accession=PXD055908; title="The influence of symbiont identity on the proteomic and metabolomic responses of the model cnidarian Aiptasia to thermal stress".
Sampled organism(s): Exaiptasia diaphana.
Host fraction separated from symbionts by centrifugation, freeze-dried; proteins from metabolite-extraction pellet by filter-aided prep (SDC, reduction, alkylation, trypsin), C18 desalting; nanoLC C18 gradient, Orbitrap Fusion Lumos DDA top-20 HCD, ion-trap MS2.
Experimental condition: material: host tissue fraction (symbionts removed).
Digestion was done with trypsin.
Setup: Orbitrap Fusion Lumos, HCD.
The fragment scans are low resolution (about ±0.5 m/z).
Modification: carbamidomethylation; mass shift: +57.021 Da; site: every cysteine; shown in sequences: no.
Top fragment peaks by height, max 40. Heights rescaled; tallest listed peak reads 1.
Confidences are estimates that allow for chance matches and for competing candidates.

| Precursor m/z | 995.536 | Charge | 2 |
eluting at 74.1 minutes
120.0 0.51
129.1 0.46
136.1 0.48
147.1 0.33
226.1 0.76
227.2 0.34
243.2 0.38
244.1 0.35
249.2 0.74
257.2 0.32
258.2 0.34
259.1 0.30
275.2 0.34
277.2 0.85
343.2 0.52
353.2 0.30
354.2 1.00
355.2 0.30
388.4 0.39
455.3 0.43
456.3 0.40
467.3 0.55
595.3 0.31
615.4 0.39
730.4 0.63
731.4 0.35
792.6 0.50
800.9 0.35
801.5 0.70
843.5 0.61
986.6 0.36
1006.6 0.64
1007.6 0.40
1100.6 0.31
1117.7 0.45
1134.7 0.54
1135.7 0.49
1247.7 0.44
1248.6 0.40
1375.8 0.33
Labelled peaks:
147.1,y1 +K
275.2,y2 +Q
388.4,y3 +L
615.4,y5 +NI
730.4,y6 +D
843.5,y7 +L
1006.6,y8 +Y
1134.7,y9 +Q
1247.7,y10 +I
1375.8,y11 +Q
277.2,b2 +EF
129.1,y1-18
257.2,y2-18
249.2,a2
986.6,parent-18^2+
120.0,Imm-F
136.1,Imm-Y
731.4,y6 M+1
1007.6,y8 M+1
1248.6,y10 M+1
Assignment: EFIPQQIQYLDNILQK, 99%
Modifications: none | Molecular formula: C92H144N22O27 | Theoretical neutral mass: 1989.0571 Da | Intensity explained: 51% | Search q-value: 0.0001 | Stretches of unproven order: E1-F2, I3-Q5, N12-I13